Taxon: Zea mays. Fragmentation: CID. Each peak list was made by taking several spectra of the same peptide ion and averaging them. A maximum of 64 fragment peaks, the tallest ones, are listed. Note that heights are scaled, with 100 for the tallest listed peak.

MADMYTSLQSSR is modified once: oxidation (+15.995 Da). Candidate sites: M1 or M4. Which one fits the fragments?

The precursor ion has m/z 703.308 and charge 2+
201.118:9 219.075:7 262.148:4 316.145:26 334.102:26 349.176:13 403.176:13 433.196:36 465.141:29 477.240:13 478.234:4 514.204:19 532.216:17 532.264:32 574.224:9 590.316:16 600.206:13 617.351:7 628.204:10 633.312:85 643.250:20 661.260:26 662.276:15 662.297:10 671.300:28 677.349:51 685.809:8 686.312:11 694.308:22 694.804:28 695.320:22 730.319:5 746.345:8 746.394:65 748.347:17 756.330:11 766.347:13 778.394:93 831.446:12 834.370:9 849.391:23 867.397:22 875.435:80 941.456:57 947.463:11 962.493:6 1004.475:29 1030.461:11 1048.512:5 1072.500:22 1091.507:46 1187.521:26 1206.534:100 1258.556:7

So it is M1: M[+15.9949]ADMYTSLQSSR. A modification at M1 accounts for b3 at 334.102, y9 at 1072.500 and y10 at 1187.521, whereas one at M4 does not.

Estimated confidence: 0.99
Interpreted peaks: y7 (778.394), y8 (941.456), y6 (677.349), b4 (465.141), prec-CH4SO++ (671.300), y10 (1187.521), b3 (334.102), y9 (1072.500), y5 (590.316), y4 (477.240), a5 (600.206), y3 (349.176), b5 (628.204), y11 (1258.556), b2 (219.075), y2 (262.148)